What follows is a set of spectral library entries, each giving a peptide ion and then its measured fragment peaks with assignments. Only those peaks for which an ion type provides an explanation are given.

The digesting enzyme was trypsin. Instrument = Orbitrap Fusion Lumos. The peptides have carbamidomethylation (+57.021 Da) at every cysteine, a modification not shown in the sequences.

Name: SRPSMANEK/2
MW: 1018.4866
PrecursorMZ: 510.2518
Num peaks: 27
102.05 4 imm E
129.10 12 y1-H2O
130.09 7 y1-NH3
147.11 10 y1
186.09 1 int. AN
227.11 12 b2-NH3
244.14 7 b2
258.14 9 y2-H2O
276.15 5 y2
315.65 1 b6++
373.17 1 y3-NH3
387.17 1 int. PSMA
388.68 3 y7++
390.20 3 y3
428.22 1 b4
531.27 3 a5
559.26 7 b5
602.31 8 a6
630.30 17 b6
679.31 1 y6
716.34 3 a7
744.34 25 b7
776.36 9 y7
845.39 14 a8
856.36 1 b8-NH3
873.39 17 b8
1019.49 100 parent
Est. probability: 99%

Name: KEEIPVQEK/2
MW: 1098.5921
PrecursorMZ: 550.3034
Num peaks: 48
101.07 4 imm Q
101.11 4 a1
102.05 2 imm E
129.10 54 y1-H2O
130.09 6 y1-NH3
147.11 11 y1
169.13 2 int. PV-CO
197.13 4 int. PV
228.13 1 int. VQ
240.10 2 int. QE-H2O
240.13 18 b2-H2O
241.08 1 int. EE-H2O
241.12 5 b2-NH3
258.11 4 int. QE
258.14 18 b2
259.09 4 int. EE
276.15 11 y2
300.67 1 y5++
325.19 17 int. PVQ
354.17 2 int. EEI-H2O
369.18 5 b3-H2O
370.16 7 b3-NH3
372.18 3 int. EEI
386.20 10 y3-H2O
387.19 20 b3
404.21 13 y3
438.27 1 int. IPVQ
454.23 12 int. PVQE
472.28 10 a4
482.26 2 b4-H2O
483.24 7 b4-NH3
500.27 19 b4
503.28 4 y4
541.30 1 parent-H2O++
582.32 6 y5-H2O
583.31 8 y5-NH3
597.32 5 b5
600.33 100 y5
668.40 2 a6
679.36 2 b6-NH3
695.40 1 y6-H2O
696.39 12 b6
713.42 18 y6
807.43 3 b7-NH3
824.45 13 b7
842.46 30 y7
953.49 11 b8
971.50 42 y8
Est. probability: 99%

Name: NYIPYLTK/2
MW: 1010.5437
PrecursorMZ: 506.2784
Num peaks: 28
129.10 5 y1-H2O
130.09 2 y1-NH3
136.08 20 imm Y
147.11 6 y1
183.15 1 int. IP-CO
211.14 1 int. IP
215.14 1 int. LT
230.15 2 y2-H2O
233.13 8 int. PY-CO
248.16 11 y2
249.16 6 int. YI-CO
250.12 71 a2
261.09 4 b2-NH3
261.12 26 int. PY
277.15 2 int. YI
278.11 26 b2
343.23 1 y3-H2O
361.24 14 y3
373.19 2 b3-H2O
374.21 20 int. YIP
391.20 14 b3
475.25 7 int. PYLT
524.31 8 y4
603.35 6 y5-H2O
621.36 100 y5
716.43 4 y6-H2O
734.44 29 y6
897.50 2 y7
Est. probability: 99%

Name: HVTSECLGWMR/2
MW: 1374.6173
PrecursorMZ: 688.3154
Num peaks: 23
110.07 34 imm H
159.09 1 imm W
175.12 6 y1
209.14 61 a2
237.13 39 b2
289.13 2 y2-NH3
306.16 1 y2
338.18 2 b3
475.21 1 y3-NH3
492.24 1 y3
532.23 1 y4-NH3
549.26 5 y4
662.34 3 y5
805.35 2 y6-NH3
822.37 8 y6
884.39 2 b8
951.42 5 y7
1038.45 11 y8
1121.48 7 y9-H2O
1139.49 100 y9
1220.56 1 y10-H2O
1238.56 26 y10
1375.62 11 parent
Est. probability: 99%

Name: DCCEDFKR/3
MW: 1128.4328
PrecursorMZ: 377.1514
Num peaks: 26
102.05 9 imm E
112.09 4 imm R-NH3
120.08 72 imm F
133.04 38 imm C(cam)
158.09 6 y1-NH3
175.12 88 y1
217.13 4 y3-NH3++
225.64 100 y3++
248.07 5 a2
262.09 19 int. CE-CO
286.19 11 y2-NH3
290.08 11 int. CE
303.21 76 y2
387.10 5 int. CED-H2O
405.11 14 int. CED
418.69 8 y6-H2O++
433.25 7 y3-NH3
450.28 59 y3
547.30 6 y4-H2O
548.28 8 y4-NH3
565.31 89 y4
676.34 89 y5-H2O
694.35 57 y5
837.36 35 y6-NH3
854.38 57 y6
1014.41 3 y7
Est. probability: 99%